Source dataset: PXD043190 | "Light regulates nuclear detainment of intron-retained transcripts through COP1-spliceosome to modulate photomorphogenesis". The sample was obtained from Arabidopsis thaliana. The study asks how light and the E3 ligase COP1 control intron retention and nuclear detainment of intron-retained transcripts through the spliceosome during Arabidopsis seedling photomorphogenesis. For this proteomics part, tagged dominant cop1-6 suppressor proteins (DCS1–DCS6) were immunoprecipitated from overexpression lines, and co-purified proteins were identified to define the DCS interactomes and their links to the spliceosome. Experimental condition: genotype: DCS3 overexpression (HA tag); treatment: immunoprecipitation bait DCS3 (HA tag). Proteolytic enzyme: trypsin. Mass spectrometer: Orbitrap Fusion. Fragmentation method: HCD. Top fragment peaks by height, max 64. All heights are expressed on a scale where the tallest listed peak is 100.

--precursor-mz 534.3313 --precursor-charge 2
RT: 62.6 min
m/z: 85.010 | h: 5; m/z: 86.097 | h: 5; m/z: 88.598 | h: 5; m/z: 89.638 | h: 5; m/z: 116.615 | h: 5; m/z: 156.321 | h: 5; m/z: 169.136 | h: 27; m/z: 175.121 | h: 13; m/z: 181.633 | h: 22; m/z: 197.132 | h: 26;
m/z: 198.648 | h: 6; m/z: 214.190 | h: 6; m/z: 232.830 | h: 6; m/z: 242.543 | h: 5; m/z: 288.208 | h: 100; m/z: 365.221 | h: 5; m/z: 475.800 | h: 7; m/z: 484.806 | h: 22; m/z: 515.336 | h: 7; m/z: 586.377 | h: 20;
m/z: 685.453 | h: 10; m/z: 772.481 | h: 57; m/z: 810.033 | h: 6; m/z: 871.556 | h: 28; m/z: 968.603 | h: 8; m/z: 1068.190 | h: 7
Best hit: VPVSVAQVIR (prob. 0.99)
Formula: C48H86N14O13; Calculated monoisotopic mass: 1066.6499 Da; Mass error: -1.7 ppm; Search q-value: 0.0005; Neutral mass: 1066.648 Da; Stretches of unproven order: Q7-V8
Ions assigned:
86.097 → imm. L/I
169.136 → a2
175.121 → y1
197.132 → b2
288.208 → y2
365.221 → b4-H2O
475.800 → y9-H2O²⁺
484.806 → y9²⁺
515.336 → y4
586.377 → y5
685.453 → y6
772.481 → y7
871.556 → y8
968.603 → y9